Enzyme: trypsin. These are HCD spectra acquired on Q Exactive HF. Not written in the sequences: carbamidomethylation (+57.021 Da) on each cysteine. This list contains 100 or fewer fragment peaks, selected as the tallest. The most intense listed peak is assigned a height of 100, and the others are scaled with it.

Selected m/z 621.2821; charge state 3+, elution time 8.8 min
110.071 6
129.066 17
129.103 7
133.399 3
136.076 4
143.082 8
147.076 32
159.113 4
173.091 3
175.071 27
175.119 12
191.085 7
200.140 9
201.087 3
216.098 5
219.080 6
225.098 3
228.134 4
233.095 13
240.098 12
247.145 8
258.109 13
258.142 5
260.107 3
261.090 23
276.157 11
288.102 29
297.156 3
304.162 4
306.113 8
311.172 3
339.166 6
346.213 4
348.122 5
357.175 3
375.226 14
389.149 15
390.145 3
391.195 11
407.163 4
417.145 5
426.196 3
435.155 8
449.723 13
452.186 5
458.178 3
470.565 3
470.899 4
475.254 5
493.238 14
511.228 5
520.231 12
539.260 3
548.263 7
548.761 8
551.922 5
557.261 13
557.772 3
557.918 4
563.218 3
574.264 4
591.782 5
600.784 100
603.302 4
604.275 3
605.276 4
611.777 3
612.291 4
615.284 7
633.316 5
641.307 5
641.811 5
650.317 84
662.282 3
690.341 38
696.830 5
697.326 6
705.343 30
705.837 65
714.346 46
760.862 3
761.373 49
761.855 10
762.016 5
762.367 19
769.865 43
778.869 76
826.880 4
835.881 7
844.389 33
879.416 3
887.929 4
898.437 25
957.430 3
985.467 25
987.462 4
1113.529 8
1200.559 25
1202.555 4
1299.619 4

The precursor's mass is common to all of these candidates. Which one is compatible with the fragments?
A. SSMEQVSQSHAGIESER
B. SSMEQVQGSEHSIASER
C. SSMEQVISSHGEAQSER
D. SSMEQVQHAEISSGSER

SSMEQVSQSHAGIESER (A).

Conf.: very high, 99%
Assigned peaks:
- H immonium, 110.07
- int(AG), 129.07
- a2, 147.08
- b2, 175.07
- y1, 175.12
- int(SM-CO), 191.09
- int(QV-CO), 200.14
- int(SQ), 216.10
- int(SM), 219.08
- int(SH), 225.10
- int(QV), 228.13
- int(ME-CO), 233.10
- int(EQ-H2O), 240.10
- int(EQ), 258.11
- int(ME), 261.09
- b3-H2O, 288.10
- y2, 304.16
- b3, 306.11
- int(EQV-H2O), 339.17
- int(SME), 348.12
- int(EQV), 357.18
- int(MEQ), 389.15
- y3, 391.20
- a4, 407.16
- b4-H2O, 417.15
- b4, 435.16
- y8 2+, 449.72
- y9 2+, 493.24
- y4, 520.23
- y10-H2O 2+, 548.26
- y10-H2O 2+ 13C, 548.76
- b5, 563.22
- y11-H2O 2+, 591.78
- y11 2+, 600.78
- p-H2O 3+, 615.28
- y5, 633.32
- y12-H2O 2+, 641.31
- y12-H2O 2+ 13C, 641.81
- y12 2+, 650.32
- b6, 662.28
- y6, 690.34
- y13-H2O 2+, 705.34
- y13-NH3 2+, 705.84
- y13 2+, 714.35
- y7, 761.37
- y14-H2O 2+, 769.87
- y14 2+, 778.87
- y15-NH3 2+, 835.88
- y15 2+, 844.39
- y8, 898.44
- y9, 985.47
- y10, 1113.53
- y11, 1200.56
- y12, 1299.62